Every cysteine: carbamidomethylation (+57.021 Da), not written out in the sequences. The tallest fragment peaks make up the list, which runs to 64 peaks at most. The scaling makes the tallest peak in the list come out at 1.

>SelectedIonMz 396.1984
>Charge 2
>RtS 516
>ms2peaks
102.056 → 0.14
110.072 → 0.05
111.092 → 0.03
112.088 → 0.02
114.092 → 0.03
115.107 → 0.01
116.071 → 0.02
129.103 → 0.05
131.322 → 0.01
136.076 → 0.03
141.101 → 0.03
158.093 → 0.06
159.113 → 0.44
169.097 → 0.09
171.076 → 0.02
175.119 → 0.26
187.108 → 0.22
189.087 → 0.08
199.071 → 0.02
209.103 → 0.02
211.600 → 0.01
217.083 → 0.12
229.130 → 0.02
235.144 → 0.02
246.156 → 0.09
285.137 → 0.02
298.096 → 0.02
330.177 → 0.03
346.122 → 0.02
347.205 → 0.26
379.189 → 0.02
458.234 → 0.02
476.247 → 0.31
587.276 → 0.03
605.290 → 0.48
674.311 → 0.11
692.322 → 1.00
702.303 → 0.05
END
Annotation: 175.119 (y1), 246.156 (y2), 347.205 (y3), 476.247 (y4), 605.290 (y5), 692.322 (y6), 187.108 (b2), 158.093 (y1-NH3), 229.130 (y2-NH3), 330.177 (y3-NH3), 458.234 (y4-H2O), 587.276 (y5-H2O), 674.311 (y6-H2O), 169.097 (b2-H2O), 159.113 (a2), 189.087 (internal SE-CO), 199.071 (internal SE-H2O), 217.083 (internal SE), 346.122 (internal SEE), 102.056 (E immonium), 112.088 (R-NH3 immonium)
Top candidate: VSEETAR
Conf.: 0.99
Other possibilities: nothing close
PTMs: none
Elemental formula: C31H54N10O14
Intensity explained: 89%
Bonds covered: 6 of 6
Neutral mass: 790.382 Da

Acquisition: Material from Oryza sativa was analysed. The study identifies proteins that bind the rice protein MHZ9 by immunoprecipitation and mass spectrometry. Ethylene-treated etiolated seedlings expressing GFP-MHZ9 were to be compared with wild-type seedlings as negative control. Conditions of this sample: material: etiolated seedlings; treatment: ethylene; dose: 10 μL/L; time: 8 h ethylene, 2-day-old seedlings; extract: GFP-Trap immunoprecipitation. Cleaved with trypsin. The experiment used Q Exactive as its mass spectrometer.